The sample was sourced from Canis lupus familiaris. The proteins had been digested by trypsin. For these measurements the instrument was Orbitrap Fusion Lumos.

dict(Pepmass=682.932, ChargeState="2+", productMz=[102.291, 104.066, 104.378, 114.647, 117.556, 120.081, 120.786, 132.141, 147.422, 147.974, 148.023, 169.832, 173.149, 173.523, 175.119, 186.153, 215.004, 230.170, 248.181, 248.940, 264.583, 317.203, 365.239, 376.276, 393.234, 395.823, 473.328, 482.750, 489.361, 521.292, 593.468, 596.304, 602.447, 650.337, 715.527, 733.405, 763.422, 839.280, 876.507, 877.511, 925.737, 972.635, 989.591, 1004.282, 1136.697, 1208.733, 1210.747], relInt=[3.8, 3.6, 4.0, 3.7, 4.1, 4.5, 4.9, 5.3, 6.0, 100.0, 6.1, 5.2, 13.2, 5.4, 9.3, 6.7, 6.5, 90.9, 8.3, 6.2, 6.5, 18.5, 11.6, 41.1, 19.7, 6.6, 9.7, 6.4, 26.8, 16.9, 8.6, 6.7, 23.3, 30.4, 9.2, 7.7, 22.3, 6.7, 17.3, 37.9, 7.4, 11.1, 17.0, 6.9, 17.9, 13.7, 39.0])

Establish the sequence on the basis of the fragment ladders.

The precursor, m/z 682.932 with charge state 2+, has neutral mass 1363.849 Da.

y ions, from the C-terminus, starting at water plus a proton (19.018):
y1 376.276: +357.258 = K(+229.16)
y2 489.361: +113.085 = L/I
y3 602.447: +113.086 = L/I
y4 715.527: +113.080 = L/I
y6 972.635: +257.108 = a gap, perhaps A + W, or E + Q
MH+ - last y ion: 392.22 = Y with the terminal +229.16

b ladder from the N-terminus, baseline proton = 1.007:
b1 393.234: +392.227 = Y with the terminal +229.16
b2 521.292: +128.058 = Q
b3 650.337: +129.045 = E
b4 763.422: +113.085 = L/I
b5 876.507: +113.085 = L/I
b6 989.591: +113.084 = L/I
From the last b ion to the whole peptide (MH+, less water): 357.26 = K(+229.16)

The matching peptide is (tmt)-YQELLIK(tmt); 1363.848 Da is its calculated mass. Note that the steps do not separate L from I.

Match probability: 99%
Fragment matches: y1+ 376.276 | y2+ 489.361 | y3+ 602.447 | y4+ 715.527 | y6+ 972.635 | b1+ 393.234 | b2+ 521.292 | b3+ 650.337 | b4+ 763.422 | b5+ 876.507 | b6+ 989.591 | a1+ 365.239 | tag ion 230.170